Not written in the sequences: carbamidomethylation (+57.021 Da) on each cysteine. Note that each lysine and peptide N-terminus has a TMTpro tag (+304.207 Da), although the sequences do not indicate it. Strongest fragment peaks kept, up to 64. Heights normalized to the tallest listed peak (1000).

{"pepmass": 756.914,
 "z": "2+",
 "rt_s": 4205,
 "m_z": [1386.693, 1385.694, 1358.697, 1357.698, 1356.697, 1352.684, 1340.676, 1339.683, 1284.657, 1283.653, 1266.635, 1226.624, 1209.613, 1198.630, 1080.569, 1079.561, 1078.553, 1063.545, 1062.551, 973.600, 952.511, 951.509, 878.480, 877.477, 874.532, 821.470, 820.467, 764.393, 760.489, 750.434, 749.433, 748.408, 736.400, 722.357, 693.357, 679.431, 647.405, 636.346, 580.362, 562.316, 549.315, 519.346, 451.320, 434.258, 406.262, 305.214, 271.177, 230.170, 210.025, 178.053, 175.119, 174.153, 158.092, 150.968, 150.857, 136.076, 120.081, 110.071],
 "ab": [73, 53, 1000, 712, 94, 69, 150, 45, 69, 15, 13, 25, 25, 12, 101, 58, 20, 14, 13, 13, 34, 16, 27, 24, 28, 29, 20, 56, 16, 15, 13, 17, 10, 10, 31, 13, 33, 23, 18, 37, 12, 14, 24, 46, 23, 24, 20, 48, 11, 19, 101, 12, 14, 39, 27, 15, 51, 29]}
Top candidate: EQMAISGGFIR
Assignment confidence: very strong
Calculated monoisotopic mass: 1511.8091 Da
Cleavages seen: 8 of 10
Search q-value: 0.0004
Precursor neutral mass: 1511.813 Da
Stretches of unproven order: F9-I10
Interpreted peaks: 175.119 y1, 549.315 y5, 636.346 y6, 749.433 y7, 820.467 y8, 951.509 y9, 1079.561 y10, 434.258 b1, 562.316 b2, 693.357 b3, 764.393 b4, 877.477 b5, 1078.553 b8, 158.092 y1-17, 271.177 y2-17, 406.262 a1, 736.400 a4, 120.081 Imm-F, 305.214 whole tag
Probable co-eluting peptide: TIQLNVCNSEEVEK (3+, m/z 757.74): 451.320 y1, 519.346 b2, 580.362 y2, 647.405 b3, 679.431 y3, 760.489 b4, 874.532 b5, 973.600 b6

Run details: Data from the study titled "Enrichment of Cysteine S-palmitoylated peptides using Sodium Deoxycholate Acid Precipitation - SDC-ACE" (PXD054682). The study's record names Acyrthosiphon pisum and Mus musculus. The sample: material: tissue membrane protein fraction (pooled TMT mix of six tissues); tmt channels: kidney, heart, brain, liver, brown adipose tissue, white adipose tissue (2 replicates each), tissue mixture; extract: SDC-ACE enriched de-palmitoylated peptides; method: TMTpro labelling, high pH RP fractionation, Orbitrap Exploris 480, HCD; fraction: high pH fraction 04. Peptides were produced with trypsin as the protease. Fragmented by HCD.